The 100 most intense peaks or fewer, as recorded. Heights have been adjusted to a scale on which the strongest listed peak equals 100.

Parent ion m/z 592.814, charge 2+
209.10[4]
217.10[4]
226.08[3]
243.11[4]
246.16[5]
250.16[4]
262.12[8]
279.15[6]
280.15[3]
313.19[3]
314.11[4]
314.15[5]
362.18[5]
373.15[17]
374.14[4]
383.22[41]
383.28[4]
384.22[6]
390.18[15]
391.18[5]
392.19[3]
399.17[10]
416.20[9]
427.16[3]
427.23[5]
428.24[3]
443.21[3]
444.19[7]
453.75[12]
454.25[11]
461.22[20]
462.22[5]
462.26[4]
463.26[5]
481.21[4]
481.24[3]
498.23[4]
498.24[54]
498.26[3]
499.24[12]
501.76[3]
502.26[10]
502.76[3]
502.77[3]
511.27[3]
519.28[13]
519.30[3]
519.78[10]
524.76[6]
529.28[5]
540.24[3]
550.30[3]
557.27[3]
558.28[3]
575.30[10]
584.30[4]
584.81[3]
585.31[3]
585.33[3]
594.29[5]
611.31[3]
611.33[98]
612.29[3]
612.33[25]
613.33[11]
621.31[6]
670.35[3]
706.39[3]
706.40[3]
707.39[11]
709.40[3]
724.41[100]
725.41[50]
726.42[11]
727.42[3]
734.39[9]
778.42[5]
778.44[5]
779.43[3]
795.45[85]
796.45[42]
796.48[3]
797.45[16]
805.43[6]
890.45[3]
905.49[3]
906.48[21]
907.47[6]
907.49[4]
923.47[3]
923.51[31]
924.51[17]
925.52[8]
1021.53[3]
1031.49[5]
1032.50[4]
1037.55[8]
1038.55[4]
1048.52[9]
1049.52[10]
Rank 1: FNQALIDHAR [0.99]
Mods: none
Explained intensity: 78%
Backbone bonds with an ion: 8 of 9
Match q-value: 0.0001
Precursor neutral mass: 1183.613 Da
Fragment assignments: int HA 209.10 | int NQ 243.11 | y2 246.16 | b2 262.12 | int QAL 313.19 | int NQA 314.15 | a3 362.18 | b3-17 373.15 | y3 383.22 | y3 13C 384.22 | b3 390.18 | b3 13C 391.18 | int NQAL 427.23 | int NQAL 13C 428.24 | b4-18 443.21 | b4-17 444.19 | y8-17^2 453.75 | y8-17^2 13C 454.25 | b4 461.22 | b4 13C 462.22 | y8^2 462.26 | y4-17 481.21 | y4 498.24 | y9^2 519.28 | y9^2 13C 519.78 | b5-17 557.27 | prec-17^2 584.30 | prec-17^2 13C 584.81 | prec-17^2 13C2 585.31 | y5 611.33 | y5 13C 612.33 | y5 13C2 613.33 | b6-17 670.35 | y6-18 706.40 | y6-17 707.39 | y6 724.41 | y6 13C 725.41 | y6 13C2 726.42 | y6 13C3 727.42 | y7-17 778.42 | y7-17 13C 779.43 | y7 795.45 | y7 13C 796.45 | y7 13C2 797.45 | y8-18 905.49 | y8-17 906.48 | y8 923.51 | y8 13C 924.51 | y8 13C2 925.52 | y9 1037.55 | y9 13C 1038.55

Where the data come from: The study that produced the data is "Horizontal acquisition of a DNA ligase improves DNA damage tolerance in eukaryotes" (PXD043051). Source organism: Adineta vaga. Sample conditions: material: whole animal soluble protein extract. Protein digestion was performed with trypsin. The instrument used was timsTOF Pro.